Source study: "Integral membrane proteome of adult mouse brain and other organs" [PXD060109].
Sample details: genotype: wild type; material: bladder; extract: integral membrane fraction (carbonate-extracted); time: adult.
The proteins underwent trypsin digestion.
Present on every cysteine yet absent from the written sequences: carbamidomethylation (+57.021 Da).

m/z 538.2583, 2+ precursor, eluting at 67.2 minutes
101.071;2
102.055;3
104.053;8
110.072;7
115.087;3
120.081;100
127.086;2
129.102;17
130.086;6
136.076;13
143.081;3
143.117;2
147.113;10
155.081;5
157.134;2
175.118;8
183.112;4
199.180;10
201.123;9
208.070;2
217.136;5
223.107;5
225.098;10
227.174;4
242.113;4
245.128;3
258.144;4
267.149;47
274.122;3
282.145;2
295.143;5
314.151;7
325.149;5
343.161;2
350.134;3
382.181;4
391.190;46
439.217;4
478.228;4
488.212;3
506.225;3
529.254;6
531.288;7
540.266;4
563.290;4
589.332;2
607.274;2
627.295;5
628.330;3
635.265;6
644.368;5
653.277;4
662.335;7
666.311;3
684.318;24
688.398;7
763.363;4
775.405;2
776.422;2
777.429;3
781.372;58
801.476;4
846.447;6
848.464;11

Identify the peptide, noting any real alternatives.
FFPGSTYEK
Chance of being right: 99%

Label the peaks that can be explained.
102.055  imm. E
120.081  imm. F
127.086  internal PG-28
129.102  y1-18
130.086  y1-17
136.076  imm. Y
147.113  y1
155.081  internal PG
242.113  internal PGS
245.128  internal FP
258.144  y2-18
267.149  a2
295.143  b2
314.151  y5^2
343.161  internal PGST
382.181  y7-18^2
391.190  y7^2
439.217  y3
506.225  internal PGSTY
529.254  p-18^2
540.266  y4
627.295  y5
635.265  internal PGSTYE
666.311  y6-18
684.318  y6
763.363  y7-18
781.372  y7

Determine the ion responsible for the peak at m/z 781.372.
Identity of m/z 781.372: y7 - the last 7 residues (PGSTYEK), charge 1+.

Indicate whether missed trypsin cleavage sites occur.
Count: 0.

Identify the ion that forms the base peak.
The peak at m/z 120.081 is the ion imm. F, which here means the immonium ion of phenylalanine.

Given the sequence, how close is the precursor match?
Using the theoretical m/z of 538.2584, one obtains an error of -0.2 ppm.